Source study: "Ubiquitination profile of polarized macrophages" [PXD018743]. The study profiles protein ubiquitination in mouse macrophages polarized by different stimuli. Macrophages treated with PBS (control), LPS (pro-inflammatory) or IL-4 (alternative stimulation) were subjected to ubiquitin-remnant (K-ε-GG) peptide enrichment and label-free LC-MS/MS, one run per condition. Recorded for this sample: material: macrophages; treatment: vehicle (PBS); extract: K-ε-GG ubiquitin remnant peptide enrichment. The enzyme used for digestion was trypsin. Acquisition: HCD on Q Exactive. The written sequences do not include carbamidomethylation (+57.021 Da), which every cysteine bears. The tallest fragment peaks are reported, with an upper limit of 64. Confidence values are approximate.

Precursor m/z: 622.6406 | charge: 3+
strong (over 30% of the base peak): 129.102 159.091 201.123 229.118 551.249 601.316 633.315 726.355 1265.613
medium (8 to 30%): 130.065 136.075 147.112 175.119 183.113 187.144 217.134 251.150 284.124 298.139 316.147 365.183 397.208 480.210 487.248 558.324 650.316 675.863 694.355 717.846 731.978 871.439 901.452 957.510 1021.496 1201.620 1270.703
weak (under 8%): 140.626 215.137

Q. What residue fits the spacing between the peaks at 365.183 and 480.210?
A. Gap: 115.027 | Match: aspartate (D) | Residue mass: 115.027

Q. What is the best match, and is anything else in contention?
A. IDSVWPFEK(gg)VADAM(ox)K
Confidence in the match: 99%
Also possible: -

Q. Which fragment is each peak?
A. 129.102: y1-18; 147.112: y1; 159.091: W immonium; 201.123: a2; 229.118: b2; 298.139: b3-18; 316.147: b3; 365.183: y3; 397.208: b4-18; 480.210: y4; 487.248: y5-64; 551.249: y5; 601.316: y10-64^2+; 633.315: y10^2+; 650.316: y6; 694.355: y11-64^2+; 717.846: y11-17^2+; 726.355: y11^2+; 1021.496: y8; 1201.620: y10-64; 1265.613: y10

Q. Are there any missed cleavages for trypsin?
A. There are none.

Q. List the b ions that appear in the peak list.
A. b2 and b3.